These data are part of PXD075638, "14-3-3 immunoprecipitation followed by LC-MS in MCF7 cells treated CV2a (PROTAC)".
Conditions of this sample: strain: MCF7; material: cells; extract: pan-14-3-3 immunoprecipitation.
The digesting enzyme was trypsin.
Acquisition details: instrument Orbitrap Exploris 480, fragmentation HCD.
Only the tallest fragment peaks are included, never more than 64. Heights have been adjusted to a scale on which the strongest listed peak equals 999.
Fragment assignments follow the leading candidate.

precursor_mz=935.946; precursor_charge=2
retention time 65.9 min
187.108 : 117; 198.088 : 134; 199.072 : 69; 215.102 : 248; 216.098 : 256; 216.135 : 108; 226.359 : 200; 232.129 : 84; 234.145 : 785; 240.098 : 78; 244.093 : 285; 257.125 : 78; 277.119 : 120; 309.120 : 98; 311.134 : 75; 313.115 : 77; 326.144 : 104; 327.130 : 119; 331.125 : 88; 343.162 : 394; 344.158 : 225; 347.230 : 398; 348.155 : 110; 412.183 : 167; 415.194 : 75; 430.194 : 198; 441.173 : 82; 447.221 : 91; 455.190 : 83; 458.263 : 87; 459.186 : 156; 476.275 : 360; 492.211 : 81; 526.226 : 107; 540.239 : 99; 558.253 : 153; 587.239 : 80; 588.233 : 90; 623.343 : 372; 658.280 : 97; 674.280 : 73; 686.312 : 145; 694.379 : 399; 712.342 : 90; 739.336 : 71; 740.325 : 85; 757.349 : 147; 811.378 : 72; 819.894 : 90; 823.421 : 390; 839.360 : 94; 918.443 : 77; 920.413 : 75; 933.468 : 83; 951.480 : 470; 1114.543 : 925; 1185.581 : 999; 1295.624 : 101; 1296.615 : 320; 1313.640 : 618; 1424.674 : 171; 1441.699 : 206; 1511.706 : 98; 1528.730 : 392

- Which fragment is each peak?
  234.145 y2+ +SK, 347.230 y3+ +I, 476.275 y4+ +E, 623.343 y5+ +F, 694.379 y6+ +A, 823.421 y7+ +E, 951.480 y8+ +Q, 1114.543 y9+ +Y, 1185.581 y10+ +A, 1313.640 y11+ +Q, 1441.699 y12+ +Q, 1528.730 y13+ +S, 215.102 b2+ +VD, 343.162 b3+ +Q, 430.194 b4+ +S, 558.253 b5+ +Q, 686.312 b6+ +Q, 757.349 b7+ +A, 920.413 b8+ +Y, 216.135 y2-H2O+, 458.263 y4-H2O+, 933.468 y8-H2O+, 1295.624 y11-H2O+, 1296.615 y11-NH3+, 1424.674 y12-NH3+, 712.342 y12-H2O++, 1511.706 y13-NH3+, 819.894 y14-H2O++, 412.183 b4-H2O+, 540.239 b5-H2O+, 739.336 b7-H2O+, 740.325 b7-NH3+, 187.108 a2+, 198.088 internal-QS-H2O, 216.098 internal-QS, 244.093 internal-DQ, 257.125 internal-QQ, 277.119 internal-FE, 313.115 internal-DQS-H2O, 326.144 internal-QSQ-H2O, 331.125 internal-DQS, 344.158 internal-QSQ, 348.155 internal-EAF, 415.194 internal-SQQA, 459.186 internal-DQSQ, 492.211 internal-AYQE

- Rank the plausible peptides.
  VDQSQQAYQEAFEISK
Conf.: very strong, 99%

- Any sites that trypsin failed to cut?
  None present.

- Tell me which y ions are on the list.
  y2, y3, y4, y5, y6, y7, y8, y9, y10, y11, y12 and y13.